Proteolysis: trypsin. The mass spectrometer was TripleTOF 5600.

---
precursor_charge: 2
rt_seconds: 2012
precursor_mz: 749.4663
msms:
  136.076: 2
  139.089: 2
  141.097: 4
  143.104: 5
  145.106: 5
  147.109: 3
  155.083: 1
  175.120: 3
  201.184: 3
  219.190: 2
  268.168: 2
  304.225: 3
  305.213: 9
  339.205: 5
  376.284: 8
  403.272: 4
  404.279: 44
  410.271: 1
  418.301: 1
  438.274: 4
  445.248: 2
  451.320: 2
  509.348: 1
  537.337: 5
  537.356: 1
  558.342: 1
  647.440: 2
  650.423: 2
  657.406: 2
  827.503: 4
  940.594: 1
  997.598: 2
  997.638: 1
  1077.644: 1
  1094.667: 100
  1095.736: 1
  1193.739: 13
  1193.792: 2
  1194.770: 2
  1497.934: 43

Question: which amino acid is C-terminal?
R = arginine.

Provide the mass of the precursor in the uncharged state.
It is 1496.918 Da, since (m/z − 1.00728) × 2 gives that value.

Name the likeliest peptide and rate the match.
[iTRAQ8plex]-VPGLAVVIVGNR
Posterior probability: 99%

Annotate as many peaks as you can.
- 175.12: y1 +R
- 445.25: y4 +VGN
- 558.34: y5 +I
- 657.41: y6 +V
- 827.50: y8 +AV
- 997.60: y10 +GL
- 1094.67: y11 +P
- 404.28: b1 +[iTRAQ8plex]-V
- 940.59: b7
- 1077.64: y11-NH3
- 376.28: a1
- 1497.93: prec
- 537.34: internal PGLAVV
- 305.21: whole tag

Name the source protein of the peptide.
Uncharacterized protein (Ahy_B06g080530, A0A444YI88), residues 100 to 111; it is shared, with other genes numbering 1.

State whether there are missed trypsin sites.
Zero missed sites.